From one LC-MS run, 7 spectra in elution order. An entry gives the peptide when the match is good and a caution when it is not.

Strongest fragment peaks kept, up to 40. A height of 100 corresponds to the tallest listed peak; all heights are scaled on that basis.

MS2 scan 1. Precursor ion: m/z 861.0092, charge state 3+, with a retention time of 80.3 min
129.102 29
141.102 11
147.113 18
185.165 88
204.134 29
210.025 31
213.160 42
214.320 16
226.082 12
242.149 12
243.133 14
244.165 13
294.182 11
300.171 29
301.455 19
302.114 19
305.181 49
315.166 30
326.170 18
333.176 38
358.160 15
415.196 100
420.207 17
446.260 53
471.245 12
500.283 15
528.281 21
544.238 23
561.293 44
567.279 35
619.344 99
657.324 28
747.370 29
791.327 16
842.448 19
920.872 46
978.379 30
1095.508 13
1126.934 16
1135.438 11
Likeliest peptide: no peptide assigned
Neutral mass: 2580.006 Da

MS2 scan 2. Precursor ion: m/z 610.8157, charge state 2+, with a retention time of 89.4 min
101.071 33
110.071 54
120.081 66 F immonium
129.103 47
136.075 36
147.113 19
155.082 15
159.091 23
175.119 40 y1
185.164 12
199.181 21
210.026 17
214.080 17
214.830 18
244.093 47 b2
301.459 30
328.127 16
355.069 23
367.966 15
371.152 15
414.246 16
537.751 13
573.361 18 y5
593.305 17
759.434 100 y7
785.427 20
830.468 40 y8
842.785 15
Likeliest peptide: ENFAGEATLLR (confidence 0.90)
Monoisotopic mass: 1219.6197 Da
Precursor mass error: -2.3 ppm
Neutral mass: 1219.617 Da
Order not fixed by the main ion series: E1-N2, G5-E6, A7-L10

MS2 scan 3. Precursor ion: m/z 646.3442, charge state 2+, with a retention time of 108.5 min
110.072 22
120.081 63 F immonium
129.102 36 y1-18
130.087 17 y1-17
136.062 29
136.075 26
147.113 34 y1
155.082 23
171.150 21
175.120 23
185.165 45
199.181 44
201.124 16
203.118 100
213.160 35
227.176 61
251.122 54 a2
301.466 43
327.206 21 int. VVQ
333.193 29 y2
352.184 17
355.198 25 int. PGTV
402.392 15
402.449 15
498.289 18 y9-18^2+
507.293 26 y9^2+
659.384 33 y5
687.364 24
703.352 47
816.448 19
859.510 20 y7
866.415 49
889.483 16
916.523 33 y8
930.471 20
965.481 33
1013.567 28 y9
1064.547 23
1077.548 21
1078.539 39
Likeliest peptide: FMPGTVVQVWK (confidence 0.90)
Monoisotopic mass: 1290.6795 Da
Precursor mass error: -4.3 ppm
Neutral mass: 1290.674 Da
Order not fixed by the main ion series: F1-M2, T5-V6, V7-V9

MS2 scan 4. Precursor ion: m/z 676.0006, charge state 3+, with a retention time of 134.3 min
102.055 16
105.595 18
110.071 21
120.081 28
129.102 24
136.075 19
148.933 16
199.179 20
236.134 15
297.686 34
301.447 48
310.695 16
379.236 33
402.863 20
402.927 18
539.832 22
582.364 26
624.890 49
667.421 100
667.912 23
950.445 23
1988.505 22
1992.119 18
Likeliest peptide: unknown
Neutral mass: 2024.980 Da

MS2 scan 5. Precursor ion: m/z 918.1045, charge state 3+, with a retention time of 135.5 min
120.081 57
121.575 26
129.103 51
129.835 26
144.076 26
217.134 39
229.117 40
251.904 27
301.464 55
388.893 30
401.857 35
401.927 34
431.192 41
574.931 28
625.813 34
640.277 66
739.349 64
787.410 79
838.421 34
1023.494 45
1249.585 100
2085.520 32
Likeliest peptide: none found
Neutral mass: 2751.292 Da

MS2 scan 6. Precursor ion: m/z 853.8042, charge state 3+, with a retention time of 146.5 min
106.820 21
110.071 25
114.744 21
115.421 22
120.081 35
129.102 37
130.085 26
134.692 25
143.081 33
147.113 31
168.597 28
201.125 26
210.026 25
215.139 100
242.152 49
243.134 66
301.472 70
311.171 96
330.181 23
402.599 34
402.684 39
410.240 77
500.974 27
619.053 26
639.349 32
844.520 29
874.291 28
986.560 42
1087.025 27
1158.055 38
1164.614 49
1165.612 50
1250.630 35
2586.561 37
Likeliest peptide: none found
Neutral mass: 2558.391 Da

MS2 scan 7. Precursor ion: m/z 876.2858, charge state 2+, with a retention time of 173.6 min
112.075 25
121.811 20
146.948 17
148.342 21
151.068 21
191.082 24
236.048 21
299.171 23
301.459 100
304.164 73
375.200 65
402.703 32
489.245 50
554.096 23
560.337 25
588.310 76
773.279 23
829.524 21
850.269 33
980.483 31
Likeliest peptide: not identified
Neutral mass: 1750.557 Da

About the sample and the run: Sample from Sus scrofa domesticus. Proteins were proteolysed with trypsin. These are HCD spectra acquired on Q Exactive HF.